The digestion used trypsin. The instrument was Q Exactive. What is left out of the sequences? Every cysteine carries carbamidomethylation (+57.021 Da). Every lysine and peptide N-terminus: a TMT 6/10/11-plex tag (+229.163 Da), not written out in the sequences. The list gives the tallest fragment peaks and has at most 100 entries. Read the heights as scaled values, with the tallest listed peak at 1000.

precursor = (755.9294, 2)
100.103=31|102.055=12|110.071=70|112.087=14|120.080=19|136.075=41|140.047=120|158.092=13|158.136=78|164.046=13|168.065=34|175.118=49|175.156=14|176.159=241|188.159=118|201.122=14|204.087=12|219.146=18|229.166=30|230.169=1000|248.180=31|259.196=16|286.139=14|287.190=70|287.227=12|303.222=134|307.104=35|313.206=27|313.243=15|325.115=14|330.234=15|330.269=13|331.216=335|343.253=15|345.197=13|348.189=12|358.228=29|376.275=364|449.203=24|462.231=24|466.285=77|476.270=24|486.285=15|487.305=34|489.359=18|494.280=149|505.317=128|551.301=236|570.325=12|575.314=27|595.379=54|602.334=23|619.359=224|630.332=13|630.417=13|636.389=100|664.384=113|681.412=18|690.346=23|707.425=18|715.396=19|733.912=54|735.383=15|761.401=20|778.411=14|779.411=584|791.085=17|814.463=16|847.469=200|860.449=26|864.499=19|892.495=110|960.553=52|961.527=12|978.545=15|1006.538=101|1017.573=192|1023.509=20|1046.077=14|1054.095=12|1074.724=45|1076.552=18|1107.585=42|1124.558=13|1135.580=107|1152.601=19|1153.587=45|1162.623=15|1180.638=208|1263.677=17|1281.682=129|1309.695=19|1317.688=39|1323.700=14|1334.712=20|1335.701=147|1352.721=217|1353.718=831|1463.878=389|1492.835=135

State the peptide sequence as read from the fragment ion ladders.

Precursor m/z = 755.9294, charge = 2+, neutral mass = 1509.844 Da.

We read the y series from the C-terminus, starting from water plus a proton (19.018):
y1 376.275: +357.257 = K(+229.16)
y2 505.317: +129.042 = E
y3 619.359: +114.042 = N
y5 847.469: +228.110 = a gap that fits D + L/I, or E + V, or M + P (order open)
y6 960.553: +113.084 = L/I
y7 1017.573: +57.020 = G
y8 1180.638: +163.065 = Y
Last y ion to whole peptide (MH+): 330.21 = T with the terminal +229.16

b ladder as read from the N-terminus, with a proton (1.007) as the base:
b1 331.216: +330.209 = T with the terminal +229.16
b2 494.280: +163.064 = Y
b3 551.301: +57.021 = G
b4 664.384: +113.083 = L/I
b5 779.411: +115.027 = D
b6 892.495: +113.084 = L/I
b7 1006.538: +114.043 = N
b8 1135.580: +129.042 = E
From the last b ion to the whole peptide (MH+ - H2O): 357.26 = K(+229.16)

It matches TYGIDINEK, which is 1509.844 Da by calculation. These steps cannot tell L from I.

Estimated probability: 99%
Annotated peaks: 102.06 = Imm-E | 136.08 = Imm-Y | 230.17 = tag ion | 286.14 = int GID | 303.22 = a1 | 331.22 = b1 | 376.28 = y1 | 449.20 = int YGID | 466.29 = a2 | 476.27 = b2-H2O | 487.31 = y2-H2O | 494.28 = b2 | 505.32 = y2 | 551.30 = b3 | 602.33 = y3-NH3 | 619.36 = y3 | 636.39 = a4 | 664.38 = b4 | 761.40 = b5-H2O | 779.41 = b5 | 847.47 = y5 | 864.50 = a6 | 892.50 = b6 | 960.55 = y6 | 978.55 = a7 | 1006.54 = b7 | 1017.57 = y7 | 1107.59 = a8 | 1135.58 = b8 | 1162.62 = y8-H2O | 1180.64 = y8